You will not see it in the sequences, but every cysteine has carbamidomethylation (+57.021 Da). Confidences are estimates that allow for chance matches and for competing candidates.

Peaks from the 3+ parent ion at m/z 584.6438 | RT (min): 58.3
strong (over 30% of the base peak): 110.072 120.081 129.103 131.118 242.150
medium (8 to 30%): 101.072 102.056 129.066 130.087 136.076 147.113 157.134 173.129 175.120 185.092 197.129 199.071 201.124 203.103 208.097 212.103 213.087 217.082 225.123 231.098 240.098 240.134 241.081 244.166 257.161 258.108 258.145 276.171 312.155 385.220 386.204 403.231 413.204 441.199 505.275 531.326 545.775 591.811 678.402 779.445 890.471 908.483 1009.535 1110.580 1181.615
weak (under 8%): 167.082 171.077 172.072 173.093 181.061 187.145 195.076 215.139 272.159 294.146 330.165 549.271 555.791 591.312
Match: LQESLATTETFKQQK (prob. 99%)
Monoisotopic mass: 1750.9101 Da; Precursor error: -0.3 ppm; Explained intensity: 52%; Bond coverage: 10 of 14; Protein's organism: Homo sapiens; Order taken from the database: L1-Q2, E3-L5
Annotated peaks: 101.072 -> imm Q, 102.056 -> imm E, 120.081 -> imm F, 129.103 -> y1-H2O, 130.087 -> y1-NH3, 147.113 -> y1, 225.123 -> b2-NH3, 242.150 -> b2, 257.161 -> y2-H2O, 258.145 -> y2-NH3, 272.159 -> internal SLA, 312.155 -> internal ESL-H2O, 330.165 -> internal ESL, 385.220 -> y3-H2O, 386.204 -> y3-NH3, 403.231 -> y3, 441.199 -> b4-NH3, 505.275 -> y8 2+, 531.326 -> y4, 555.791 -> y9 2+, 591.312 -> y10 2+, 591.811 -> y10 2+ iso1, 678.402 -> y5, 779.445 -> y6, 890.471 -> y7-H2O, 908.483 -> y7, 1009.535 -> y8, 1110.580 -> y9, 1181.615 -> y10

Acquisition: The sample derives from Homo sapiens. The sample: material: peripheral blood mononuclear cells; treatment: inflammatory stimulation; extract: cytoplasmic protein fraction; method: Q Exactive, shotgun LC-MS/MS. Proteolysis was carried out with trypsin. Fragmentation mode: HCD.